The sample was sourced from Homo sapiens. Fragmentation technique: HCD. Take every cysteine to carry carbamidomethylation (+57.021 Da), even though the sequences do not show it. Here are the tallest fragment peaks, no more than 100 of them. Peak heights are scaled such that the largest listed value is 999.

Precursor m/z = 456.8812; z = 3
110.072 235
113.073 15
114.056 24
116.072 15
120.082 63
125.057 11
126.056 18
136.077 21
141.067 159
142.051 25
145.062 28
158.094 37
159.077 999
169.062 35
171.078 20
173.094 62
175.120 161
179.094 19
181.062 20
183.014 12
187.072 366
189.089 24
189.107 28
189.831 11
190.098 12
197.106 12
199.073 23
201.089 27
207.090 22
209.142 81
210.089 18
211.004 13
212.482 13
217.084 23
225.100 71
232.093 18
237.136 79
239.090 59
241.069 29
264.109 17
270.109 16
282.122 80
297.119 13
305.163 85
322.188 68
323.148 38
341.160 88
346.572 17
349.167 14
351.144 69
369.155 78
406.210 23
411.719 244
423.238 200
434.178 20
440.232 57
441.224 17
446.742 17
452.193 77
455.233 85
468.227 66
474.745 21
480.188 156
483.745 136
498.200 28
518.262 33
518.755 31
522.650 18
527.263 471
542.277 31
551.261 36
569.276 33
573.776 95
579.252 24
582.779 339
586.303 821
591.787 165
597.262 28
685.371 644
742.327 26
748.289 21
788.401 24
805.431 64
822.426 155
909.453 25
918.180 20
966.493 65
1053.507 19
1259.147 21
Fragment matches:
y1+ 175.120
y2+ 322.188
y3+ 423.238
y4+ 586.303
y5+ 685.371
y6+ 822.426
y6++ 411.719
y7+ 909.453
y7++ 455.233
y8+ 966.493
y8++ 483.745
y9+ 1053.507
y9++ 527.263
y10++ 591.787
b2+ 187.072
y1-NH3+ 158.094
y2-NH3+ 305.163
y3-NH3+ 406.210
y4-NH3+ 569.276
y8-H2O++ 474.745
y9-H2O++ 518.262
y9-NH3++ 518.755
y10-H2O++ 582.779
b2-H2O+ 169.062
a2+ 159.077
internal SG 145.062
internal AE-CO 173.094
internal ES-CO 189.089
internal SH-CO 197.106
internal ES-H2O 199.073
internal AE 201.089
internal SH-H2O 207.090
internal HV-CO 209.142
internal ES 217.084
internal SH 225.100
internal SGS 232.093
internal HV 237.136
internal GSH-H2O 264.109
internal GSH 282.122
internal SGSH 369.155
imm(H) 110.072
imm(F) 120.082
imm(Y) 136.077
Best match: DAESGSHVYTFR
Confidence: confident, 99%
Modifications: none; Precursor error: +8.2 ppm; Matched intensity: 79%; Bonds covered: 10 of 11; Residues the ladder does not order: D1-A2